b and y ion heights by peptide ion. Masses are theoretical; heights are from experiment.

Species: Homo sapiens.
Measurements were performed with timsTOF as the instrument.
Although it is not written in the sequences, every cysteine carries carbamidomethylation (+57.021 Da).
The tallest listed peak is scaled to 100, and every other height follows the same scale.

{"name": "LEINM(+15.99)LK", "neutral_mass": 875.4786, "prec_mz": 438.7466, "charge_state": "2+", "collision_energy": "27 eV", "msms": {"243.134": [51, "b2+"],"260.197": [82, "y2+"],"407.232": [66, "y3+"],"521.275": [62, "y4+"],"617.296": [37, "b5+"],"634.359": [50, "y5+"],"763.402": [100, "y6+"]}}

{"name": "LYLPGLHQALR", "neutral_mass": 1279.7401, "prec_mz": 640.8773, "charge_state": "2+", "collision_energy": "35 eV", "msms": {"277.155": [46, "b2+"],"359.240": [15, "y3+"],"390.239": [13, "b3+"],"487.292": [37, "b4+"],"487.299": [56, "y4+"],"624.358": [24, "y5+"],"657.397": [17, "b6+"],"737.442": [24, "y6+"],"794.456": [26, "b7+"],"794.463": [57, "y7+"],"891.516": [100, "y8+"],"993.552": [16, "b9+"],"1004.600": [26, "y9+"]}}

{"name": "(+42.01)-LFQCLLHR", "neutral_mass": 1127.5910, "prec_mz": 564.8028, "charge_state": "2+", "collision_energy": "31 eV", "msms": {"303.170": [27, "b2+"],"312.178": [44, "y2+"],"425.262": [26, "y3+"],"431.229": [29, "b3+"],"538.346": [26, "y4+"],"591.260": [15, "b4+"],"698.377": [56, "y5+"],"704.344": [9, "b5+"],"817.428": [9, "b6+"],"826.435": [100, "y6+"],"973.504": [48, "y7+"]}}

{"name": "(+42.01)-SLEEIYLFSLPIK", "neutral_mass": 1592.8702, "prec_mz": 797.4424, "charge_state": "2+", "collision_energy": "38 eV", "msms": {"357.250": [62, "y3+"],"372.177": [45, "b3+"],"501.219": [62, "b4+"],"557.366": [93, "y5+"],"614.303": [100, "b5+"],"704.434": [44, "y6+"],"817.518": [94, "y7+"],"980.582": [52, "y8+"],"1093.666": [65, "y9+"],"1222.708": [59, "y10+"],"1351.751": [32, "y11+"]}}

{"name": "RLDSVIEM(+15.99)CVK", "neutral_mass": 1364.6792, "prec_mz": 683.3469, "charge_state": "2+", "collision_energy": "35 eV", "msms": {"246.181": [44, "y2+"],"472.251": [33, "b4+"],"684.404": [100, "b6+"],"795.374": [36, "y6+"],"894.442": [55, "y7+"],"1120.513": [38, "b9+"],"1209.585": [30, "y10+"]}}

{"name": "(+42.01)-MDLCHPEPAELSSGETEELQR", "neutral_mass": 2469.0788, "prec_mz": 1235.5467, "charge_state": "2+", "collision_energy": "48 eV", "msms": {"545.304": [59, "y4+"],"562.200": [59, "b4+"],"699.259": [63, "b5+"],"925.354": [49, "b7+"],"1093.444": [57, "b9+"],"1222.487": [100, "b10+"]}}

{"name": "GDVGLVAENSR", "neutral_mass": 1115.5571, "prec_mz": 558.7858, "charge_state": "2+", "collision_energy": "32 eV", "msms": {"272.124": [11, "b3+"],"329.146": [24, "b4+"],"376.194": [14, "y3+"],"442.230": [30, "b5+"],"505.237": [37, "y4+"],"541.298": [25, "b6+"],"576.274": [100, "y5+"],"612.335": [19, "b7+"],"675.342": [83, "y6+"],"788.426": [14, "y7+"],"845.448": [54, "y8+"],"944.516": [16, "y9+"]}}

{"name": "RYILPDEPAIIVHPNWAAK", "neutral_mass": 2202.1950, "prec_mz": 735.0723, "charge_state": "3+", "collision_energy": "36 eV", "msms": {"218.150": [47, "y2+"],"412.214": [46, "y7++"],"433.256": [20, "b3+"],"444.235": [56, "b7++"],"461.748": [22, "y8++"],"475.266": [32, "y4+"],"492.761": [100, "b8++"],"518.290": [52, "y9++"],"528.280": [53, "b9++"],"546.340": [36, "b4+"],"574.832": [76, "y10++"],"584.822": [42, "b10++"],"589.309": [16, "y5+"],"610.351": [17, "y11++"],"641.364": [37, "b11++"],"658.877": [40, "y12++"],"686.362": [46, "y6+"],"723.399": [37, "y13++"],"758.420": [35, "b6+"],"759.427": [69, "b13++"],"823.421": [17, "y7+"],"829.438": [46, "y15++"],"864.975": [27, "b15++"],"887.462": [72, "b7+"],"922.489": [16, "y8+"],"958.015": [16, "b16++"],"993.533": [22, "b17++"],"1029.052": [10, "b18++"],"1035.573": [26, "y9+"],"1055.552": [42, "b9+"],"1148.657": [15, "y10+"],"1168.636": [14, "b10+"],"1281.720": [41, "b11+"],"1316.747": [33, "y12+"]}}

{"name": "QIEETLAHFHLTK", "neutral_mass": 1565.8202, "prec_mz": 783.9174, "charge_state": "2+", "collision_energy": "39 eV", "msms": {"248.160": [50, "y2+"],"361.245": [70, "y3+"],"371.193": [100, "b3+"],"498.303": [54, "y4+"],"601.283": [86, "b5+"],"645.372": [34, "y5+"],"782.431": [23, "y6+"],"785.404": [98, "b7+"],"853.468": [50, "y7+"],"922.463": [34, "b8+"],"966.552": [28, "y8+"],"1067.600": [45, "y9+"],"1196.642": [46, "y10+"],"1206.590": [28, "b10+"],"1325.685": [24, "y11+"]}}

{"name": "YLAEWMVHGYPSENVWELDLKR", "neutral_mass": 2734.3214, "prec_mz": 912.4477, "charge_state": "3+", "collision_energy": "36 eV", "msms": {"416.298": [61, "y3+"],"586.825": [66, "y9++"],"651.346": [46, "y10++"],"694.862": [65, "y11++"],"773.452": [32, "y6+"],"794.354": [77, "b6+"],"839.372": [100, "b14++"],"893.423": [51, "b7+"],"921.960": [45, "y15++"],"959.531": [68, "y7+"],"981.946": [73, "b16++"],"1037.015": [20, "y17++"],"1058.599": [46, "y8+"],"1087.503": [32, "b9+"],"1130.054": [38, "y18++"],"1230.094": [54, "y20++"],"1250.566": [67, "b10+"]}}

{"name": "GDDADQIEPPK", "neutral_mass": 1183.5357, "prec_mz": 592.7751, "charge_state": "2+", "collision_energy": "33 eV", "msms": {"244.166": [100, "y2+"],"288.083": [62, "b3+"],"359.120": [45, "b4+"],"826.430": [40, "y7+"],"897.468": [24, "y8+"],"941.385": [38, "b9+"],"1012.495": [50, "y9+"]}}

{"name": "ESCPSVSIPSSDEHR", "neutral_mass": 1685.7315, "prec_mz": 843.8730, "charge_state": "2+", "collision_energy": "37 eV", "msms": {"377.113": [18, "b3+"],"441.220": [57, "y3+"],"660.266": [38, "b6+"],"730.311": [52, "y6+"],"827.364": [100, "y7+"],"860.382": [45, "b8+"],"940.448": [53, "y8+"],"1027.480": [56, "y9+"]}}

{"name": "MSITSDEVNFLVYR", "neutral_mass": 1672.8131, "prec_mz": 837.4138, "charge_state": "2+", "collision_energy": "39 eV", "msms": {"338.182": [36, "y2+"],"433.212": [90, "b4+"],"437.251": [42, "y3+"],"520.244": [67, "b5+"],"550.335": [100, "y4+"],"635.271": [57, "b6+"],"697.403": [32, "y5+"],"764.313": [46, "b7+"],"811.446": [95, "y6+"],"863.382": [48, "b8+"],"910.515": [58, "y7+"],"977.424": [97, "b9+"],"1039.557": [62, "y8+"],"1124.493": [54, "b10+"],"1154.584": [43, "y9+"],"1237.577": [43, "b11+"],"1241.616": [43, "y10+"],"1336.645": [30, "b12+"],"1342.664": [100, "y11+"]}}